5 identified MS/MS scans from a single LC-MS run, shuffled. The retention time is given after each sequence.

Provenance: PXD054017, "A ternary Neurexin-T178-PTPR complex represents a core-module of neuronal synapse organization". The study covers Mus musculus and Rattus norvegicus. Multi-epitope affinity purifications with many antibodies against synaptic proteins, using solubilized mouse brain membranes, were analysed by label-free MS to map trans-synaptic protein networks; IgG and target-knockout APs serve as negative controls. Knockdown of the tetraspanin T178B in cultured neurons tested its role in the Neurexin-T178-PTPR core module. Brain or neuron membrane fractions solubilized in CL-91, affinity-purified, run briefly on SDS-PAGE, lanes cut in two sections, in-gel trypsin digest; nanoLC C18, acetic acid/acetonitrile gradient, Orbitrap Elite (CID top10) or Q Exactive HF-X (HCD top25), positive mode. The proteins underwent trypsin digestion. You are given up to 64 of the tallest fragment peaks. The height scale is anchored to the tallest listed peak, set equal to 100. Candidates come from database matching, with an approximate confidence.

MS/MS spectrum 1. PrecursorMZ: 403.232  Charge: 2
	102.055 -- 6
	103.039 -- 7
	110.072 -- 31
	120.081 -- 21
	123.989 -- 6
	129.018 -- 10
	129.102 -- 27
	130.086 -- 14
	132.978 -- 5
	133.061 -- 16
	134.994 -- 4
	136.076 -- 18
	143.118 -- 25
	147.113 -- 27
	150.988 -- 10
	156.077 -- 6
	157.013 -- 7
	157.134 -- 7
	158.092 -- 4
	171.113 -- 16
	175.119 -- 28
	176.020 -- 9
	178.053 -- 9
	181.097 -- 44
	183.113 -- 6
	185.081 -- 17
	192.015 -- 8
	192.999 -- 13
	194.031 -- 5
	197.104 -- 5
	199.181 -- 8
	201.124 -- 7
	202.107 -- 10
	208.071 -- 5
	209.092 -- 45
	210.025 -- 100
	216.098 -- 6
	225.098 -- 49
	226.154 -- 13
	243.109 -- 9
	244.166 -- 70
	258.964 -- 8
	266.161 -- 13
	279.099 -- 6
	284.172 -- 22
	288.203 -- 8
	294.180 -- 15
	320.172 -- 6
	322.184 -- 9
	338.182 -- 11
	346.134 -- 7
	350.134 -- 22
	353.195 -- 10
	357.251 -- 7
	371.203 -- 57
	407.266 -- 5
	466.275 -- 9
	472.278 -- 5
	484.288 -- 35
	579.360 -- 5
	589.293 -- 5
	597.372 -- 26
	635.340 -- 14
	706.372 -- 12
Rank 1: [Gln->pyro-Glu]-QPLLSHK - very strong
Peaks accounted for:
	102.055 -- 6 (?)
	103.039 -- 7 (?)
	110.072 -- 31 (imm H)
	120.081 -- 21 (?)
	123.989 -- 6 (?)
	129.018 -- 10 (?)
	129.102 -- 27 (y1-H2O)
	130.086 -- 14 (y1-NH3)
	132.978 -- 5 (?)
	133.061 -- 16 (?)
	134.994 -- 4 (?)
	136.076 -- 18 (?)
	143.118 -- 25 (?)
	147.113 -- 27 (y1)
	150.988 -- 10 (?)
	156.077 -- 6 (?)
	157.013 -- 7 (?)
	157.134 -- 7 (?)
	158.092 -- 4 (?)
	171.113 -- 16 (?)
	175.119 -- 28 (?)
	176.020 -- 9 (?)
	178.053 -- 9 (?)
	181.097 -- 44 (a2)
	183.113 -- 6 (?)
	185.081 -- 17 (?)
	192.015 -- 8 (?)
	192.999 -- 13 (?)
	194.031 -- 5 (?)
	197.104 -- 5 (?)
	199.181 -- 8 (?)
	201.124 -- 7 (?)
	202.107 -- 10 (?)
	208.071 -- 5 (?)
	209.092 -- 45 (b2)
	210.025 -- 100 (?)
	216.098 -- 6 (?)
	225.098 -- 49 (?)
	226.154 -- 13 (?)
	243.109 -- 9 (?)
	244.166 -- 70 (?)
	258.964 -- 8 (?)
	266.161 -- 13 (y2-H2O)
	279.099 -- 6 (?)
	284.172 -- 22 (y2)
	288.203 -- 8 (?)
	294.180 -- 15 (a3)
	320.172 -- 6 (internal LSH-H2O)
	322.184 -- 9 (?)
	338.182 -- 11 (internal LSH)
	346.134 -- 7 (?)
	350.134 -- 22 (?)
	353.195 -- 10 (y3-H2O)
	357.251 -- 7 (?)
	371.203 -- 57 (y3)
	407.266 -- 5 (?)
	466.275 -- 9 (y4-H2O)
	472.278 -- 5 (?)
	484.288 -- 35 (y4)
	579.360 -- 5 (y5-H2O)
	589.293 -- 5 (?)
	597.372 -- 26 (y5)
	635.340 -- 14 (?)
	706.372 -- 12 (?)
Eluted at 34.2 min

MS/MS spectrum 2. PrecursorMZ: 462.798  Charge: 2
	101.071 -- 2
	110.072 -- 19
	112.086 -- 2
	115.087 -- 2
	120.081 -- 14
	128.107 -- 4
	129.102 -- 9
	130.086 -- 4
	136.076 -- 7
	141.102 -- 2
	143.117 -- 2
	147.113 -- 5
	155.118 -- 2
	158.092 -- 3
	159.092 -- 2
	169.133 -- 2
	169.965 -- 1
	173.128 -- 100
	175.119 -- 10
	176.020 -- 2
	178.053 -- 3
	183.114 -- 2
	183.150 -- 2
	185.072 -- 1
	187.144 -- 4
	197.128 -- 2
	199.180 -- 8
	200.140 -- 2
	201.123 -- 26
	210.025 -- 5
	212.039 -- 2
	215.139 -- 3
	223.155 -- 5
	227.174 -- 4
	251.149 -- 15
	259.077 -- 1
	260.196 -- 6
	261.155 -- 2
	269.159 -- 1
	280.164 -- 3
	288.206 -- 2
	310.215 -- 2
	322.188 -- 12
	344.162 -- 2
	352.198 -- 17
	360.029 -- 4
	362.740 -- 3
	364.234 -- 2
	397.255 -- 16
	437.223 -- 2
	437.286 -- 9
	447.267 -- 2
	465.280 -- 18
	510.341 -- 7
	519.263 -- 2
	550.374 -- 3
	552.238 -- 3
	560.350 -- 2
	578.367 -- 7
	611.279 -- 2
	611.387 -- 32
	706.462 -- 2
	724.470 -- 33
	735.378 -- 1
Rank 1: SLITLHLK - very strong
Peaks accounted for:
	101.071 -- 2 (?)
	110.072 -- 19 (imm H)
	112.086 -- 2 (?)
	115.087 -- 2 (?)
	120.081 -- 14 (?)
	128.107 -- 4 (?)
	129.102 -- 9 (y1-H2O)
	130.086 -- 4 (y1-NH3)
	136.076 -- 7 (?)
	141.102 -- 2 (?)
	143.117 -- 2 (?)
	147.113 -- 5 (y1)
	155.118 -- 2 (?)
	158.092 -- 3 (?)
	159.092 -- 2 (?)
	169.133 -- 2 (?)
	169.965 -- 1 (?)
	173.128 -- 100 (a2)
	175.119 -- 10 (?)
	176.020 -- 2 (?)
	178.053 -- 3 (?)
	183.114 -- 2 (b2-H2O)
	183.150 -- 2 (?)
	185.072 -- 1 (?)
	187.144 -- 4 (internal IT-CO)
	197.128 -- 2 (internal IT-H2O)
	199.180 -- 8 (internal LI-CO)
	200.140 -- 2 (?)
	201.123 -- 26 (b2)
	210.025 -- 5 (?)
	212.039 -- 2 (?)
	215.139 -- 3 (internal IT)
	223.155 -- 5 (internal LH-CO)
	227.174 -- 4 (internal LI)
	251.149 -- 15 (internal LH)
	259.077 -- 1 (?)
	260.196 -- 6 (y2)
	261.155 -- 2 (?)
	269.159 -- 1 (?)
	280.164 -- 3 (?)
	288.206 -- 2 (?)
	310.215 -- 2 (?)
	322.188 -- 12 (?)
	344.162 -- 2 (?)
	352.198 -- 17 (internal TLH)
	360.029 -- 4 (?)
	362.740 -- 3 (y6^2)
	364.234 -- 2 (internal LHL)
	397.255 -- 16 (y3)
	437.223 -- 2 (?)
	437.286 -- 9 (?)
	447.267 -- 2 (?)
	465.280 -- 18 (internal ITLH)
	510.341 -- 7 (y4)
	519.263 -- 2 (?)
	550.374 -- 3 (?)
	552.238 -- 3 (?)
	560.350 -- 2 (?)
	578.367 -- 7 (?)
	611.279 -- 2 (?)
	611.387 -- 32 (y5)
	706.462 -- 2 (y6-H2O)
	724.470 -- 33 (y6)
	735.378 -- 1 (?)
Eluted at 47.3 min

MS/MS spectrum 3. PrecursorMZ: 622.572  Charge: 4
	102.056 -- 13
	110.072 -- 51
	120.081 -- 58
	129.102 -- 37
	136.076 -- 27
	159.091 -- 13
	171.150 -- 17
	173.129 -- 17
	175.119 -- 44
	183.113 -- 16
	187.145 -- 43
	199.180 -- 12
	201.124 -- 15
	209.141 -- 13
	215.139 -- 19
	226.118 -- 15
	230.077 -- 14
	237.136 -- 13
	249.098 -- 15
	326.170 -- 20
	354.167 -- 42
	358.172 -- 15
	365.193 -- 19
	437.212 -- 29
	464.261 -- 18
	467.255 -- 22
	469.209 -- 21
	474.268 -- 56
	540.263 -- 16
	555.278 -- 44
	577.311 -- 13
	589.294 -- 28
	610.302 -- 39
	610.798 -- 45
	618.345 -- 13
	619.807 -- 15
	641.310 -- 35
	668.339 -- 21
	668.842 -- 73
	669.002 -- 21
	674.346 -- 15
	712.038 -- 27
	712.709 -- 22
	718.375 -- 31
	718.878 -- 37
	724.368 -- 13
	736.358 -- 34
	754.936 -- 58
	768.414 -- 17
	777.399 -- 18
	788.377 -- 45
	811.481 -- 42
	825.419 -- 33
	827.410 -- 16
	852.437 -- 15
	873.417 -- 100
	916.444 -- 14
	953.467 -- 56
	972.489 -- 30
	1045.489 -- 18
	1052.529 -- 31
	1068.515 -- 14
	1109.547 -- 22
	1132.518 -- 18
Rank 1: [Gln->pyro-Glu]-QEILENKDVVVQHVHFDGLER - very strong
Peaks accounted for:
	102.056 -- 13 (imm E)
	110.072 -- 51 (imm H)
	120.081 -- 58 (imm F)
	129.102 -- 37 (?)
	136.076 -- 27 (?)
	159.091 -- 13 (?)
	171.150 -- 17 (?)
	173.129 -- 17 (?)
	175.119 -- 44 (y1)
	183.113 -- 16 (?)
	187.145 -- 43 (?)
	199.180 -- 12 (?)
	201.124 -- 15 (?)
	209.141 -- 13 (internal HV-CO)
	215.139 -- 19 (?)
	226.118 -- 15 (?)
	230.077 -- 14 (?)
	237.136 -- 13 (internal HV)
	249.098 -- 15 (?)
	326.170 -- 20 (a3)
	354.167 -- 42 (b3)
	358.172 -- 15 (internal NKD)
	365.193 -- 19 (internal VQH)
	437.212 -- 29 (y7^2)
	464.261 -- 18 (internal VVQH)
	467.255 -- 22 (b4)
	469.209 -- 21 (?)
	474.268 -- 56 (y4)
	540.263 -- 16 (?)
	555.278 -- 44 (y9^2)
	577.311 -- 13 (?)
	589.294 -- 28 (y5)
	610.302 -- 39 (y10-H2O^2)
	610.798 -- 45 (y10-NH3^2)
	618.345 -- 13 (?)
	619.807 -- 15 (?)
	641.310 -- 35 (?)
	668.339 -- 21 (?)
	668.842 -- 73 (y11^2)
	669.002 -- 21 (?)
	674.346 -- 15 (y17^3)
	712.038 -- 27 (y18^3)
	712.709 -- 22 (?)
	718.375 -- 31 (y12^2)
	718.878 -- 37 (y12^2+i)
	724.368 -- 13 (?)
	736.358 -- 34 (y6)
	754.936 -- 58 (?)
	768.414 -- 17 (?)
	777.399 -- 18 (?)
	788.377 -- 45 (?)
	811.481 -- 42 (?)
	825.419 -- 33 (y14^2)
	827.410 -- 16 (?)
	852.437 -- 15 (?)
	873.417 -- 100 (y7)
	916.444 -- 14 (?)
	953.467 -- 56 (b8)
	972.489 -- 30 (y8)
	1045.489 -- 18 (?)
	1052.529 -- 31 (b9)
	1068.515 -- 14 (?)
	1109.547 -- 22 (y9)
	1132.518 -- 18 (?)
Eluted at 58.3 min

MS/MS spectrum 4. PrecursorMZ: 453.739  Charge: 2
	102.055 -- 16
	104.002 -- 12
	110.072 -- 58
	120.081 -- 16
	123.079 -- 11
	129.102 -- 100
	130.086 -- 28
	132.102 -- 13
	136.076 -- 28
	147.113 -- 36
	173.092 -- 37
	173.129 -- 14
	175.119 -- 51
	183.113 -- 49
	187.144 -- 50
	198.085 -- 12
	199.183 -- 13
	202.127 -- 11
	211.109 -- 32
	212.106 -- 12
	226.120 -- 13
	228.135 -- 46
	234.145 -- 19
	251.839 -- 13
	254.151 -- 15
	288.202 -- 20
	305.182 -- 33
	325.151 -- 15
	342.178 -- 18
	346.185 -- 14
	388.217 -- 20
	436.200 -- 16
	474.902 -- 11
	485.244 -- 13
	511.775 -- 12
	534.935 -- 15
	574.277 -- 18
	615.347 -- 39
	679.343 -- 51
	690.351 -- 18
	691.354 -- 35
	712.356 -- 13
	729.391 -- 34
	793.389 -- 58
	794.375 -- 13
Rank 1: LNNLM[Oxidation]ASK - very strong
Peaks accounted for:
	102.055 -- 16 (?)
	104.002 -- 12 (?)
	110.072 -- 58 (?)
	120.081 -- 16 (?)
	123.079 -- 11 (?)
	129.102 -- 100 (y1-H2O)
	130.086 -- 28 (y1-NH3)
	132.102 -- 13 (?)
	136.076 -- 28 (?)
	147.113 -- 36 (y1)
	173.092 -- 37 (?)
	173.129 -- 14 (?)
	175.119 -- 51 (?)
	183.113 -- 49 (?)
	187.144 -- 50 (?)
	198.085 -- 12 (?)
	199.183 -- 13 (?)
	202.127 -- 11 (?)
	211.109 -- 32 (b2-NH3)
	212.106 -- 12 (?)
	226.120 -- 13 (?)
	228.135 -- 46 (b2)
	234.145 -- 19 (y2)
	251.839 -- 13 (?)
	254.151 -- 15 (?)
	288.202 -- 20 (?)
	305.182 -- 33 (y3)
	325.151 -- 15 (b3-NH3)
	342.178 -- 18 (b3)
	346.185 -- 14 (?)
	388.217 -- 20 (y4-CH4SO)
	436.200 -- 16 (?)
	474.902 -- 11 (?)
	485.244 -- 13 (?)
	511.775 -- 12 (?)
	534.935 -- 15 (?)
	574.277 -- 18 (?)
	615.347 -- 39 (y6-CH4SO)
	679.343 -- 51 (y6)
	690.351 -- 18 (?)
	691.354 -- 35 (?)
	712.356 -- 13 (?)
	729.391 -- 34 (y7-CH4SO)
	793.389 -- 58 (y7)
	794.375 -- 13 (?)
Eluted at 20.1 min

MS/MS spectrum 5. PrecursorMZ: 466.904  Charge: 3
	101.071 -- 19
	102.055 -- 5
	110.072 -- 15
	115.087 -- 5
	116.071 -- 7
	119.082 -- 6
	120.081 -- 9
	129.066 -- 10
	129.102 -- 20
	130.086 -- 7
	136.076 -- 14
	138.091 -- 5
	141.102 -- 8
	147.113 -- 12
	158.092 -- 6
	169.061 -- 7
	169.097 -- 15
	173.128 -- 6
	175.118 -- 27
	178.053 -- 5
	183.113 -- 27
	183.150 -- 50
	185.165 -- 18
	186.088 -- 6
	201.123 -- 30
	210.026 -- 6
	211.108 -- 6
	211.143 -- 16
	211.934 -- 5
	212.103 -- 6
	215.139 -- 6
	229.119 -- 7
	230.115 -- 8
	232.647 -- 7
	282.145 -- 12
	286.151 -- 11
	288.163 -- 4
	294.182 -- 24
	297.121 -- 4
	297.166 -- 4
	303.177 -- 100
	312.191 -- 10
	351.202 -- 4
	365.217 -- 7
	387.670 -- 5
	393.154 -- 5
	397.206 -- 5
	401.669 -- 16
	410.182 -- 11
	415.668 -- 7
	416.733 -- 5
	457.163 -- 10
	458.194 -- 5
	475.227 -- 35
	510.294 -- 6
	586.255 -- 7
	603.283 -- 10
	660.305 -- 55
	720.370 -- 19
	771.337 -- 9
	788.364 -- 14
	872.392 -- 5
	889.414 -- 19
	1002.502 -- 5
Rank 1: EVAPITQGQGDQR - very strong
Peaks accounted for:
	101.071 -- 19 (imm Q)
	102.055 -- 5 (a1)
	110.072 -- 15 (?)
	115.087 -- 5 (?)
	116.071 -- 7 (?)
	119.082 -- 6 (?)
	120.081 -- 9 (?)
	129.066 -- 10 (?)
	129.102 -- 20 (?)
	130.086 -- 7 (?)
	136.076 -- 14 (?)
	138.091 -- 5 (?)
	141.102 -- 8 (internal AP-CO)
	147.113 -- 12 (?)
	158.092 -- 6 (y1-NH3)
	169.061 -- 7 (?)
	169.097 -- 15 (internal AP)
	173.128 -- 6 (?)
	175.118 -- 27 (y1)
	178.053 -- 5 (?)
	183.113 -- 27 (?)
	183.150 -- 50 (internal PI-CO)
	185.165 -- 18 (?)
	186.088 -- 6 (internal QG)
	201.123 -- 30 (a2)
	210.026 -- 6 (?)
	211.108 -- 6 (b2-H2O)
	211.143 -- 16 (internal PI)
	211.934 -- 5 (?)
	212.103 -- 6 (internal TQ-H2O)
	215.139 -- 6 (internal IT)
	229.119 -- 7 (b2)
	230.115 -- 8 (internal TQ)
	232.647 -- 7 (?)
	282.145 -- 12 (b3-H2O)
	286.151 -- 11 (y2-NH3)
	288.163 -- 4 (?)
	294.182 -- 24 (internal PIT-H2O)
	297.121 -- 4 (?)
	297.166 -- 4 (?)
	303.177 -- 100 (y2)
	312.191 -- 10 (internal PIT)
	351.202 -- 4 (?)
	365.217 -- 7 (?)
	387.670 -- 5 (?)
	393.154 -- 5 (?)
	397.206 -- 5 (b4)
	401.669 -- 16 (?)
	410.182 -- 11 (?)
	415.668 -- 7 (?)
	416.733 -- 5 (?)
	457.163 -- 10 (?)
	458.194 -- 5 (y4-NH3)
	475.227 -- 35 (y4)
	510.294 -- 6 (b5)
	586.255 -- 7 (y5-NH3)
	603.283 -- 10 (y5)
	660.305 -- 55 (y6)
	720.370 -- 19 (?)
	771.337 -- 9 (y7-NH3)
	788.364 -- 14 (y7)
	872.392 -- 5 (y8-NH3)
	889.414 -- 19 (y8)
	1002.502 -- 5 (y9)
Eluted at 26.5 min